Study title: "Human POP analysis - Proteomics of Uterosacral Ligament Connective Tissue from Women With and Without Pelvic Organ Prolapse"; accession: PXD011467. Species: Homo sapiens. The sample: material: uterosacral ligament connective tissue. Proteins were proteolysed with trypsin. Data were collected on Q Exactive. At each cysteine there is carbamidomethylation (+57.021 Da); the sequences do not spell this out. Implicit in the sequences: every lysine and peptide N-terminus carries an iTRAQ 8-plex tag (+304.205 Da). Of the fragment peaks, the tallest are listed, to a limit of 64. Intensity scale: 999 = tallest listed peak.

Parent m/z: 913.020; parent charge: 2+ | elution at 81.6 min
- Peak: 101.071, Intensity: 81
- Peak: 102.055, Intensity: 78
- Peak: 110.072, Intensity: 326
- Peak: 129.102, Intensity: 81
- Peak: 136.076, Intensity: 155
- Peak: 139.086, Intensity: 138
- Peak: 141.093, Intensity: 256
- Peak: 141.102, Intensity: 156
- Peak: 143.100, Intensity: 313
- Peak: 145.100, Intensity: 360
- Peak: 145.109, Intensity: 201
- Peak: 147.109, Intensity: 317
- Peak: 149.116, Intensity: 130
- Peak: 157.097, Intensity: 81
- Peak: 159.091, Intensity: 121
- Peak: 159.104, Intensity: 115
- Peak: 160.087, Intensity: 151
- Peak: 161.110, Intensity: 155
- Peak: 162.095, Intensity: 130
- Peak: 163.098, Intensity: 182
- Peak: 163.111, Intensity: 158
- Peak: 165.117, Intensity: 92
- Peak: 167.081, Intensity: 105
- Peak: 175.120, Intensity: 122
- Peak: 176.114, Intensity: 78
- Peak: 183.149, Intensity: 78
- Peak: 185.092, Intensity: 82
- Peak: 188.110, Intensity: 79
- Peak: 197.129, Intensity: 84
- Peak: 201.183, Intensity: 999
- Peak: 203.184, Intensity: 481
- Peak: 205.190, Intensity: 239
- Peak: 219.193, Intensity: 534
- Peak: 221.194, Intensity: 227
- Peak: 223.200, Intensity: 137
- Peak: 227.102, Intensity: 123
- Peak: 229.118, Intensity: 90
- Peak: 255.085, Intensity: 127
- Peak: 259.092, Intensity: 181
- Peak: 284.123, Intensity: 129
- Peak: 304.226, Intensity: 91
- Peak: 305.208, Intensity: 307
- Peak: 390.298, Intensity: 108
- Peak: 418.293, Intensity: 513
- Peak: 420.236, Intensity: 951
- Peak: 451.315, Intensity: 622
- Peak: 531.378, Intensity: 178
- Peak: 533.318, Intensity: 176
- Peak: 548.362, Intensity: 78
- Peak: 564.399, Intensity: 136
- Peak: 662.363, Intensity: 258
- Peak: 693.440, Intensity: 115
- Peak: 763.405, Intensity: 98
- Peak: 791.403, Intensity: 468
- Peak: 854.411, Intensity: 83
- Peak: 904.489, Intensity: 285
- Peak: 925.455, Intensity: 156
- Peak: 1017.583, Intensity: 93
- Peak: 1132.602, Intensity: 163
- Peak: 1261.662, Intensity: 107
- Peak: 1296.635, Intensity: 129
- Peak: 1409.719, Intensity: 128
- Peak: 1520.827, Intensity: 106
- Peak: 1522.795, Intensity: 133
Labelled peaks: y1 at 451.315, y2 at 564.399, y3 at 693.440, b1 at 420.236, b2 at 533.318, b3 at 662.363, b4 at 791.403, b5 at 904.489, b6 at 1017.583, b7 at 1132.602, a4 at 763.405, immonium E at 102.055, cleaved tag at 305.208
Peptide candidates:
- DIEEIIDELK, very strong
Mods: only the fixed ones
Backbone bonds with an ion: 9 of 9
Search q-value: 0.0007
Species: Homo sapiens